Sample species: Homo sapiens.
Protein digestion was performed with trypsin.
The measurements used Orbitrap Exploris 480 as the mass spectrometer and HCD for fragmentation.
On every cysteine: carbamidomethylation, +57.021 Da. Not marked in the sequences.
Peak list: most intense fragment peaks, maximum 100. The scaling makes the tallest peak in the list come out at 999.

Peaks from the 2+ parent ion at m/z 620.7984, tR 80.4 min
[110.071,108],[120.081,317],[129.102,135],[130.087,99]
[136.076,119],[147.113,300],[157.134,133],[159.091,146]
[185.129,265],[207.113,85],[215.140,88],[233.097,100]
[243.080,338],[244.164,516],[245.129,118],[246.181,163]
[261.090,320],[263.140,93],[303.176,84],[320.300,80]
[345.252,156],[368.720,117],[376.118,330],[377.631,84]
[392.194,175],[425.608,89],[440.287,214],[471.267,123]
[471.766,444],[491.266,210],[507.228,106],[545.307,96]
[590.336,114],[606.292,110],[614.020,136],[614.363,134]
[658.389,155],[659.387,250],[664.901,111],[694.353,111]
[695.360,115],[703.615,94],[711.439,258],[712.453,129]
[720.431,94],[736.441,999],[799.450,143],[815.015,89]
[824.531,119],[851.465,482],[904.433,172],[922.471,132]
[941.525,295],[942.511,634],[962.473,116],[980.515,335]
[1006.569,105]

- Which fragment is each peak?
  147.113 [y1+], 246.181 [y2+], 345.252 [y3+], 736.441 [y6+], 368.720 [y6++], 851.465 [y7+], 980.515 [y8+], 261.090 [b2+], 129.102 [y1-H2O+], 130.087 [y1-NH3+], 243.080 [b2-H2O+], 233.097 [a2+], 376.118 [internal-MED], 392.194 [internal-PFF], 491.266 [internal-PFFV], 507.228 [internal-DPFF], 590.336 [internal-PFFVV], 120.081 [F immonium]

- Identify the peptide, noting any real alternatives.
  {"(ac)-SMEDPFFVVK": "very strong"}

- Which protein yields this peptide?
  Syntaxin-6 (STX6, O43752), residues 2 to 11.